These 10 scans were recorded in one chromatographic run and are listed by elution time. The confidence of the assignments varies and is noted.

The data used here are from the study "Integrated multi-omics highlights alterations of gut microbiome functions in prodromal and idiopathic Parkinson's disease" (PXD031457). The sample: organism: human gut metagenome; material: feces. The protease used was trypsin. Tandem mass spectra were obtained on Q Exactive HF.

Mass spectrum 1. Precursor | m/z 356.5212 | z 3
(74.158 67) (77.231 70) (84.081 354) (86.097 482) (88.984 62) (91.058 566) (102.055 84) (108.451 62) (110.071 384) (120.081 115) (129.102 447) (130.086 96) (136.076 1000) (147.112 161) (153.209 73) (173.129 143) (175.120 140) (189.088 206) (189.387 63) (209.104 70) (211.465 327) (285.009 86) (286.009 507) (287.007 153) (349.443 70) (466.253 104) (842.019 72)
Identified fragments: nothing assigned
First choice: unknown

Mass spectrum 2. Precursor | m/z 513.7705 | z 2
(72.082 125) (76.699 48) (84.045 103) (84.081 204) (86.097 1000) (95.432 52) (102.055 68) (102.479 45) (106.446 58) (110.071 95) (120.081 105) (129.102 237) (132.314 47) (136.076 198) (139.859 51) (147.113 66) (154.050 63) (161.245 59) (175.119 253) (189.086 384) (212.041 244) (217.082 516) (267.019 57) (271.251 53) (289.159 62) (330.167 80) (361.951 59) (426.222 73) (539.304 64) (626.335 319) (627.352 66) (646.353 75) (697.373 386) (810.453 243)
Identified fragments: nothing assigned
First choice: none found

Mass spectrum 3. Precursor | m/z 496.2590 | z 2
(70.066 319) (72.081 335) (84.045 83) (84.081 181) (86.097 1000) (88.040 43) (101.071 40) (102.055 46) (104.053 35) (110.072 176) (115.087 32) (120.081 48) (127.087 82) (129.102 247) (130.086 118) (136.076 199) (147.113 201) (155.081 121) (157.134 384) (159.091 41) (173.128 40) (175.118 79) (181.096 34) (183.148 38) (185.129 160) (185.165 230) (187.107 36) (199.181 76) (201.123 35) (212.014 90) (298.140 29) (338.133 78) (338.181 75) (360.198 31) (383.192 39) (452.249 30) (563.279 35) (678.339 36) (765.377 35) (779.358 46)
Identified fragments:
y1 +K 147.11
y4 +AYA 452.25
y6 +PE 678.34
b2 +AI 185.13
y1-H2O 129.10
y1-NH3 130.09
y2-NH3 201.12
y5-H2O 563.28
a2 157.13
int(PEA) 298.14
imm P 70.07
imm E-H2O 84.05
imm K-NH3 84.08
imm L/I 86.10
imm E 102.06
imm Y 136.08
First choice: AIEPEAYAK (prob. 0.60)

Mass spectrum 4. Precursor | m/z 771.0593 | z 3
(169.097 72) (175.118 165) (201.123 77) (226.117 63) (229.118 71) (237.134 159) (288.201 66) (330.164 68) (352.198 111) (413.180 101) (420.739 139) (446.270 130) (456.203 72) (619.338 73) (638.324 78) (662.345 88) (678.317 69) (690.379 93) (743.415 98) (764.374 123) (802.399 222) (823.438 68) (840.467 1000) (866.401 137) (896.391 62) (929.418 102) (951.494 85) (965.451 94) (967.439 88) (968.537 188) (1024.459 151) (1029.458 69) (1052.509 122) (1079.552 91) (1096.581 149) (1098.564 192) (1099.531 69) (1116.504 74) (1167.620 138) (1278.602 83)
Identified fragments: nothing assigned
First choice: unknown
Several fragments fit a peptide of similar m/z: TLHPDNM[Oxidation]AAGPASYGM[Oxidation]TDTLGR (3+, m/z 770.02): y1 175.12, b3 352.20, y4 446.27, y6 662.35, b6 678.32, y8 866.40, b8 896.39, b10 1024.46, y10 1116.50

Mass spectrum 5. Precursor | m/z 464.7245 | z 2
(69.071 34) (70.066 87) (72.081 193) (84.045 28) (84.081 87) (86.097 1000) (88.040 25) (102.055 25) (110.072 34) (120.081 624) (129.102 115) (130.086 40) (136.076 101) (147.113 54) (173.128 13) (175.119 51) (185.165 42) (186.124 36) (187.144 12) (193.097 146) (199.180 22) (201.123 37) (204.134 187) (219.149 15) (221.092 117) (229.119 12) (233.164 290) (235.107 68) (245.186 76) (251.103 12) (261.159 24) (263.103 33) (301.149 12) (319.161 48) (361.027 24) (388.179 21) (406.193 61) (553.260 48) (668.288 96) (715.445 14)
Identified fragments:
y1 +K 147.11
y2 +G 204.13
y3 +D 319.16
y4 +S 406.19
y5 +F 553.26
y6 +D 668.29
b2 +FI 261.16
y1-H2O 129.10
y1-NH3 130.09
y2-H2O 186.12
y3-H2O 301.15
y4-H2O 388.18
a2 233.16
int(ID-CO) 201.12
int(ID) 229.12
int(FS) 235.11
int(DF) 263.10
imm K-NH3 84.08
imm L/I 86.10
imm D 88.04
imm F 120.08
First choice: FIDFSDGK (prob. 0.98)

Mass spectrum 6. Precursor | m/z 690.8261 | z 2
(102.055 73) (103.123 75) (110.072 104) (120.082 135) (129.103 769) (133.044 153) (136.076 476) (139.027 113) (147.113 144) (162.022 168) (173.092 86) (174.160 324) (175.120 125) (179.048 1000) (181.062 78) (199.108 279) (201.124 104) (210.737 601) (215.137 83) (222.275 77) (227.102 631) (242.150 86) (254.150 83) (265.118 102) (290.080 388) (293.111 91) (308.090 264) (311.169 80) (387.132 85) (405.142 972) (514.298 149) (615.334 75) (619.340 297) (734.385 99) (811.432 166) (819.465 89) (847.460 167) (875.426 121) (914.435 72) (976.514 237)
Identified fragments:
y1 +C[Carbamidomethyl] 179.05
y2 +E 308.09
y3 +P 405.14
b7 734.39
b8 +I 847.46
b9 +E 976.51
y2-H2O 290.08
y3-H2O 387.13
a8 819.47
imm E 102.06
imm C(cam) 133.04
imm Y 136.08
First choice: KGNTYGLIEPEC[Carbamidomethyl] (prob. 0.90)

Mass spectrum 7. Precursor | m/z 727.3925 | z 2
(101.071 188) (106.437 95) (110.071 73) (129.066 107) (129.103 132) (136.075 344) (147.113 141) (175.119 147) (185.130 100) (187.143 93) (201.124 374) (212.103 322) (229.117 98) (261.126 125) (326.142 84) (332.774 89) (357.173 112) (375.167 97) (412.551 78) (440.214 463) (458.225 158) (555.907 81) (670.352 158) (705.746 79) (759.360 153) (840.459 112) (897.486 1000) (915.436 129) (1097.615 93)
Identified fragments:
y1 +R 175.12
y6 670.35
y8 +IG 840.46
y9 +G 897.49
y11 +TV 1097.62
b2 +DL 229.12
b3 +Q 357.17
b4 +T 458.23
b4-H2O 440.21
a2 201.12
int(GPG) 212.10
imm Q 101.07
First choice: DLQTVGIGPGQVNR (prob. 0.95)

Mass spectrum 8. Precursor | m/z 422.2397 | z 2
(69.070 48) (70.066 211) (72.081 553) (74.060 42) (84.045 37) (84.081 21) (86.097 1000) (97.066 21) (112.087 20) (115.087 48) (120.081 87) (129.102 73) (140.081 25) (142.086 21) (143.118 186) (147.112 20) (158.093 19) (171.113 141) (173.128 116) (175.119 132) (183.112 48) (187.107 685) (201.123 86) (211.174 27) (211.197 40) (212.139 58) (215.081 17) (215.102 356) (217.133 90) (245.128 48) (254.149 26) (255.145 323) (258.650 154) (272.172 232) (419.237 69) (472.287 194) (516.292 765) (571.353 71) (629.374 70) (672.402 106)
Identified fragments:
y1 +R 175.12
y2 +P 272.17
y3 +F 419.24
y4 +P 516.29
y4^2 258.65
y5 +I 629.37
b2 +DV 215.10
y1-NH3 158.09
y2-NH3 255.15
a2 187.11
int(PF-CO) 217.13
int(PF) 245.13
imm P 70.07
imm V 72.08
imm L/I 86.10
imm R-NH3 112.09
imm F 120.08
First choice: DVIPFPR (prob. 0.85)

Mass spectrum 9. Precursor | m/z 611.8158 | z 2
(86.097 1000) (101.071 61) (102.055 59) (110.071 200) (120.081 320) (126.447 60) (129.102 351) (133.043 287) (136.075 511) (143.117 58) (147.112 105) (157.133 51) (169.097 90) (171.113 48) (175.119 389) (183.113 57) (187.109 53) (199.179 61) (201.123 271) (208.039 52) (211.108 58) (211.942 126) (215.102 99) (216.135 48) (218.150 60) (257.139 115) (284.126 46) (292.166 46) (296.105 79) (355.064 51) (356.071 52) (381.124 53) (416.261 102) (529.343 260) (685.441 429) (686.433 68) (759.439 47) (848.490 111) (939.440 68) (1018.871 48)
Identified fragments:
y1 +R 175.12
y4 +GIA 416.26
y5 +L 529.34
y7 +GV 685.44
y8 +Y 848.49
b2 +VD 215.10
a2 187.11
int(LG-CO) 143.12
int(LG) 171.11
int(C[Carbamidomethyl]YG) 381.12
imm L/I 86.10
imm C(cam) 133.04
imm Y 136.08
First choice: VDC[Carbamidomethyl]YGVLGIAR (prob. 0.85)

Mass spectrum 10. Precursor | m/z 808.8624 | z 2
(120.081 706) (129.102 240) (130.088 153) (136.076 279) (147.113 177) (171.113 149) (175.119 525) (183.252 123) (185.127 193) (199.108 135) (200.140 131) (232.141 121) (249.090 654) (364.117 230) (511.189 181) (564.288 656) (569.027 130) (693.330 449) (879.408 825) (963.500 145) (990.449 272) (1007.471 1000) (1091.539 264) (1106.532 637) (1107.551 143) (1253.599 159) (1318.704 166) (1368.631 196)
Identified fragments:
y1 +K 147.11
y5 693.33
y9 1106.53
y10 +F 1253.60
y11 +D 1368.63
b2 +M[Oxidation]T 249.09
b3 +D 364.12
b4 +F 511.19
y1-H2O 129.10
y1-NH3 130.09
imm F 120.08
First choice: M[Oxidation]TDFWGIGNRM[Oxidation]EK (prob. 0.75)